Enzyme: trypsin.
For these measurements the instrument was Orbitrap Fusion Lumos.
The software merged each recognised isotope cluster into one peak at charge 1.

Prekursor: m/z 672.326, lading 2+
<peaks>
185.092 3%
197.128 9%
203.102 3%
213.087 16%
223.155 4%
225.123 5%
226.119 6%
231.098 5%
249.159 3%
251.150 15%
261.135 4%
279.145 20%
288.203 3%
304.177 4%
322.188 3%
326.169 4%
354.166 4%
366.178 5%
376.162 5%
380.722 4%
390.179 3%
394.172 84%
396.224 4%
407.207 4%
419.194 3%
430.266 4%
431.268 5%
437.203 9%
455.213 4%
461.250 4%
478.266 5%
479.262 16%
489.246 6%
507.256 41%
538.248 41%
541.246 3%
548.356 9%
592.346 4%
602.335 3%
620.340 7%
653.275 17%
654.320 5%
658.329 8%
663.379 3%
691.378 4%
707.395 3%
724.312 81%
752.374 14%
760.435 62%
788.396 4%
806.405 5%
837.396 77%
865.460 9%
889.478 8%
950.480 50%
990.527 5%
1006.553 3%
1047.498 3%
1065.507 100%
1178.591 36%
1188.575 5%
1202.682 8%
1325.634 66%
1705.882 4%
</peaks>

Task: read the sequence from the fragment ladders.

Neutral mass 1342.637 Da (precursor m/z 672.326, 2+).

y ions read from the C-terminal end; the starting point is water plus a proton (19.018):
y? 407.207: +388.189 = a gap of unknown composition
y? 538.248: +131.041 = M
y? 653.275: +115.027 = D
y? 724.312: +71.037 = A
y? 837.396: +113.084 = L/I
y? 950.480: +113.084 = L/I
y? 1065.507: +115.027 = D
y? 1178.591: +113.084 = L/I
Step from the final y ion to the whole peptide (MH+): 165.05 = H with the terminal +27.99

b ladder, starting at 1.007 for a proton, read from the N-terminus:
b? 279.145: +278.138 = a gap of unknown composition
b? 394.172: +115.027 = D
b? 507.256: +113.084 = L/I
b? 620.340: +113.084 = L/I
b? 691.378: +71.038 = A
b? 806.405: +115.027 = D

These singly charged ions give only part of the sequence: (+27.99)-HLDLLADM[gap 388.189]. L is written for L/I.

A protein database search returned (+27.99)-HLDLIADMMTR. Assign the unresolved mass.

MTR weighs 388.189, for the gap of 388.189.
Whole peptide: calculated 1342.637 Da, measured 1342.637.

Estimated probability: 85%
Identified fragments: 1065.51 is y9, 394.17 is b3, 724.31 is y6, 837.40 is y7, 950.48 is y8, 507.26 is b4, 538.25 is y4, 1178.59 is y10, 279.15 is b2, 653.28 is y5, 479.26 is a4, 251.15 is a2, 620.34 is b5, 489.25 is b4-H2O, 806.41 is b7, 366.18 is a3, 376.16 is b3-H2O, 788.40 is b7-H2O, 261.14 is b2-H2O, 691.38 is b6, 592.35 is a5, 407.21 is y3, 390.18 is y3-NH3, 1047.50 is y9-H2O, 602.34 is b5-H2O, 663.38 is a6